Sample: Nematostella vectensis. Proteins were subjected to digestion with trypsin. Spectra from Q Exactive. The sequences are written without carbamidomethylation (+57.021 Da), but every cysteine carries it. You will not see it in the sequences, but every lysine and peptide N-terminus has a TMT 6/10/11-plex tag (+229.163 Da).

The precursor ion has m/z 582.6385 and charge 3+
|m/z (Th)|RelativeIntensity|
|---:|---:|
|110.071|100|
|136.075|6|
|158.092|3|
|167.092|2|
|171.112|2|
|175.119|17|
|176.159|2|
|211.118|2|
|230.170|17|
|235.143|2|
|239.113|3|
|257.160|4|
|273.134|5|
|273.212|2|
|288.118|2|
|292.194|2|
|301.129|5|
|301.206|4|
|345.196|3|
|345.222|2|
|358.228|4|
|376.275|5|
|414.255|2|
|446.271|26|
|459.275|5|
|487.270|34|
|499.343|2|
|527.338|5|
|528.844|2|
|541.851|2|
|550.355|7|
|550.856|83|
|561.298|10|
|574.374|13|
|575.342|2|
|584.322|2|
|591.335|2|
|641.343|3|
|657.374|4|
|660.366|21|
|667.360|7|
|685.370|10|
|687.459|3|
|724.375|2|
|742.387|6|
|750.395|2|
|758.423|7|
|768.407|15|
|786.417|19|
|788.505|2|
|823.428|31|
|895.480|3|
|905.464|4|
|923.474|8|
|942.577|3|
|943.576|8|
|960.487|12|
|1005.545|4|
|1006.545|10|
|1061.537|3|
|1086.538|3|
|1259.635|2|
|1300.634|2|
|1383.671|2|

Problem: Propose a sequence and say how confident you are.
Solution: AGEPTTHYVDTAVR - 99%

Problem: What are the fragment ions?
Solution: 110.071 -> Imm-H, 136.075 -> Imm-Y, 158.092 -> y1-NH3, 171.112 -> internal AV, 175.119 -> y1, 211.118 -> internal TH-CO, 230.170 -> whole tag, 239.113 -> internal TH, 257.160 -> y2-NH3, 273.134 -> internal HY-CO, 273.212 -> a1, 288.118 -> internal DTA, 301.129 -> internal HY, 301.206 -> b1, 345.222 -> y3, 358.228 -> b2, 446.271 -> y4, 459.275 -> a3, 487.270 -> b3, 561.298 -> y5, 584.322 -> b4, 657.374 -> a5, 660.366 -> y6, 667.360 -> b5-H2O, 685.370 -> b5, 758.423 -> a6, 768.407 -> b6-H2O, 786.417 -> b6, 823.428 -> y7, 895.480 -> a7, 905.464 -> b7-H2O, 923.474 -> b7, 960.487 -> y8, 1061.537 -> y9, 1086.538 -> b8, 1259.635 -> y11, 1300.634 -> b10, 1383.671 -> b11-H2O